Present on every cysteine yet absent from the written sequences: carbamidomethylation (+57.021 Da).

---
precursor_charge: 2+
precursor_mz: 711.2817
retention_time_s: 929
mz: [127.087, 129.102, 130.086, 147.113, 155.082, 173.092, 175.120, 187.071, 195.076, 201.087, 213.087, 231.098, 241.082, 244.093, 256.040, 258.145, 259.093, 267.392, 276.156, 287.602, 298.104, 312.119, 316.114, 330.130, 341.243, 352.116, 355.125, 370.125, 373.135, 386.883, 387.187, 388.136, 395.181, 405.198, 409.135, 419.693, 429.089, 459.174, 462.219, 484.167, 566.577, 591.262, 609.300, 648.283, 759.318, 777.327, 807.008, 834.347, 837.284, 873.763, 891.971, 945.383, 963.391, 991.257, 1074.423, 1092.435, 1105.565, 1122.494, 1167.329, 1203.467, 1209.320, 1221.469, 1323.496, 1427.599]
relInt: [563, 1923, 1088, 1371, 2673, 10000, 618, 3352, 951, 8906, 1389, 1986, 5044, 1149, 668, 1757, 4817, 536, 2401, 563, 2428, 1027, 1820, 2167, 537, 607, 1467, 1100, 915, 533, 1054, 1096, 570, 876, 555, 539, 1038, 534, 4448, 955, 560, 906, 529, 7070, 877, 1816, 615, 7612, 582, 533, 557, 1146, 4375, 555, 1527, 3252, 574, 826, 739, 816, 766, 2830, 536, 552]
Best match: AEEEEGEGEGEEK (99%)
PTMs: none
Backbone bonds with an ion: 11 of 12
Source protein: Supervillin (SVIL, O95425)
Location: 427-439
Peak assignments: 147.113 y1; 276.156 y2; 405.198 y3; 462.219 y4; 591.262 y5; 648.283 y6; 777.327 y7; 834.347 y8; 963.391 y9; 1092.435 y10; 1221.469 y11; 201.087 b2; 330.130 b3; 459.174 b4; 129.102 y1-H2O; 130.086 y1-NH3; 258.145 y2-H2O; 387.187 y3-H2O; 759.318 y7-H2O; 945.383 y9-H2O; 1074.423 y10-H2O; 1203.467 y11-H2O; 312.119 b3-H2O; 173.092 a2; 187.071 internal EG; 231.098 internal EE-CO; 241.082 internal EE-H2O; 244.093 internal GEG; 259.093 internal EE; 298.104 internal EEG-H2O; 316.114 internal EEG; 370.125 internal EEE-H2O; 373.135 internal EGEG; 388.136 internal EEE

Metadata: Organism(s): Homo sapiens. The sample: clinical group: histologically normal; time: adult; material: esophagus; extract: basic reversed-phase peptide fractionation; method: basic reversed-phase fractionation, LTQ Orbitrap Elite; fraction: 06. Protease for the digest: trypsin. Spectra were acquired by HCD fragmentation.